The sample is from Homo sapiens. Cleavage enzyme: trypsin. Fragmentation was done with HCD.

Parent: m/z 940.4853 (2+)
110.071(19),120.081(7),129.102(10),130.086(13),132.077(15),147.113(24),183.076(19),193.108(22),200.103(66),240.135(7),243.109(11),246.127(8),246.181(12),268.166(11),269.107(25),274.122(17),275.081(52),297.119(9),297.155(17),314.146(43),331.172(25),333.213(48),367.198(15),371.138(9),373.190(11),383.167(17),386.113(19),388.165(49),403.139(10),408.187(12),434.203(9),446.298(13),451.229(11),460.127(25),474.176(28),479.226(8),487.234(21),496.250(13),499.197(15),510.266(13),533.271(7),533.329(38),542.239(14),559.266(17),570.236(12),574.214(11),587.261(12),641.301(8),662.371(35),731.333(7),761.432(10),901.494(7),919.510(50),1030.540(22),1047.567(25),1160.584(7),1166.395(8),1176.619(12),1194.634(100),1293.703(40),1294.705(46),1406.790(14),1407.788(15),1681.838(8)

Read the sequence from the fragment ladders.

Taking the precursor at m/z 940.4853 with its charge of 2+, we get a neutral mass of 1878.956 Da.

y series, reading in from the C-terminus, initial value water plus a proton (19.018):
y1 147.113: +128.095 = K
y2 246.181: +99.068 = V
y3 333.213: +87.032 = S
y4 446.298: +113.085 = L/I
y5 533.329: +87.031 = S
y6 662.371: +129.042 = E
y(n) 919.510: +257.139 = possibly E + K, or R + T (order not shown)
y(n) 1047.567: +128.057 = Q
y(n) 1194.634: +147.067 = F
y(n) 1293.703: +99.069 = V
y(n) 1406.790: +113.087 = L/I
From the last y ion to the whole peptide (MH+): 473.17 = an open gap

b ions, from the N-terminus, starting at a proton (1.007):
b2 200.103: +199.096 = possibly A + Q (order not shown)
b3 314.146: +114.043 = N
b4 474.176: +160.030 = C(+57.02)
b5 587.261: +113.085 = L/I

The steps fix [199.096]NC(cam)LVFQ[257.139]ESLSVK, where a mass stands for residues that they leave open. Leu and Ile weigh the same, so both are written L.

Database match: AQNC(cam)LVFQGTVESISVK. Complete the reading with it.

AQ accounts for the 199.096 gap (calc. 199.096).
GTV accounts for the 257.139 gap (calc. 257.138).
The whole peptide comes to 1878.951 Da, against 1878.956 measured.

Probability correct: 99%
Labelled peaks:
| m/z | ion |
|---|---|
| 147.113 | y1 |
| 246.181 | y2 |
| 333.213 | y3 |
| 446.298 | y4 |
| 533.329 | y5 |
| 662.371 | y6 |
| 919.510 | y9 |
| 1047.567 | y10 |
| 1194.634 | y11 |
| 1293.703 | y12 |
| 1406.790 | y13 |
| 200.103 | b2 |
| 314.146 | b3 |
| 474.176 | b4 |
| 587.261 | b5 |
| 129.102 | y1-H2O |
| 130.086 | y1-NH3 |
| 901.494 | y9-H2O |
| 1030.540 | y10-NH3 |
| 1176.619 | y11-H2O |
| 183.076 | b2-NH3 |
| 297.119 | b3-NH3 |
| 570.236 | b5-NH3 |
| 559.266 | a5 |
| 243.109 | int(QN) |
| 246.127 | int(C(cam)L-CO) |
| 274.122 | int(C(cam)L) |
| 275.081 | int(NC(cam)) |
| 373.190 | int(C(cam)LV) |
| 388.165 | int(NC(cam)L) |
| 403.139 | int(QNC(cam)) |
| 434.203 | int(FQGT) |
| 487.234 | int(NC(cam)LV) |
| 120.081 | Imm-F |
| 1294.705 | y12 M+1 |
| 1407.788 | y13 M+1 |